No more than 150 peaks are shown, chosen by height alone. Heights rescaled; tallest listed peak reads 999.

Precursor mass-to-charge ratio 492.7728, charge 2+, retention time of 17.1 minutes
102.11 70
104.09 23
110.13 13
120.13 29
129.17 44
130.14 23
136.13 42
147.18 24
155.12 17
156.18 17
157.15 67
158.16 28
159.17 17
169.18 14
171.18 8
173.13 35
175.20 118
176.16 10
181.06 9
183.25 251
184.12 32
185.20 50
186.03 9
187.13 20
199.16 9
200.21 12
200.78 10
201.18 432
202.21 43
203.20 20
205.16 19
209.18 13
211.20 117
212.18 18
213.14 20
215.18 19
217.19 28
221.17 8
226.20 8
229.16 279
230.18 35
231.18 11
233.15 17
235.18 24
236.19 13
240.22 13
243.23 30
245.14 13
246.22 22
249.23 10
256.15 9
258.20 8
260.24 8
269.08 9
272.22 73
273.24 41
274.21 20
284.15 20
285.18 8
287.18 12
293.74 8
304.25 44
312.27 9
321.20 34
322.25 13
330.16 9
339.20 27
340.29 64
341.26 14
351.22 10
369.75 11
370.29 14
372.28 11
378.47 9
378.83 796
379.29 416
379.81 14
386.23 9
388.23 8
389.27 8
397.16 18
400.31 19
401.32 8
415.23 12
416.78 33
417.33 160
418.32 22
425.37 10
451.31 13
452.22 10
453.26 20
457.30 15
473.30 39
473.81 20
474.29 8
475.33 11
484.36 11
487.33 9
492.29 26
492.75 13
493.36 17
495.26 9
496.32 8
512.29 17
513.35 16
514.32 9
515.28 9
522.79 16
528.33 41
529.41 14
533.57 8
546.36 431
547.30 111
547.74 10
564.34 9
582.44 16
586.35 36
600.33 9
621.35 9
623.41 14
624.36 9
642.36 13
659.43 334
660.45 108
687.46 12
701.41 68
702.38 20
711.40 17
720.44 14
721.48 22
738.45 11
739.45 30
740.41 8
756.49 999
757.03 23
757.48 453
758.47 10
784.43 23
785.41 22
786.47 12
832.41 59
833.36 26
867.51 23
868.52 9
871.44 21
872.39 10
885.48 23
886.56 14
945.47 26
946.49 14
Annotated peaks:
mz,ion
175.20,y1+ +R
304.25,y2+ +E
417.33,y3+ +I
546.36,y4+ +E
659.43,y5+ +L
756.49,y6+ +P
378.83,y6++
885.48,y7+ +E
229.16,b2+ +VE
157.15,y1-H2O+
528.33,y4-H2O+
739.45,y6-NH3+
867.51,y7-H2O+
211.20,b2-H2O+
201.18,a2+
418.32,y3+ iso1
529.41,y4-H2O+ iso1
547.30,y4+ iso1
660.45,y5+ iso1
740.41,y6-NH3+ iso1
868.52,y7-H2O+ iso1
886.56,y7+ iso1
Candidate peptides:
#1 VEPLEIER (99%)
PTMs: none; Chemical formula: C43H73N11O15; Calculated mass: 983.5288 Da; Intensity explained: 55%; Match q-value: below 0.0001; From protein: DUF83 domain-containing protein (Nmar_1701, A9A2S0); Protein's organism: Nitrosopumilus maritimus; Measured neutral mass: 983.531 Da

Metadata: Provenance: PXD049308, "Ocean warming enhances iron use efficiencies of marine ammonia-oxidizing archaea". The sample was taken from Nitrosopumilus maritimus SCM1. Sample conditions: strain: SCM1; material: whole cells; medium: trace metal clean medium with 1 mM ammonia. The digest was prepared with trypsin. Analysis was carried out on Orbitrap Fusion. Low-resolution MS/MS; allow 0.5 m/z on fragment masses.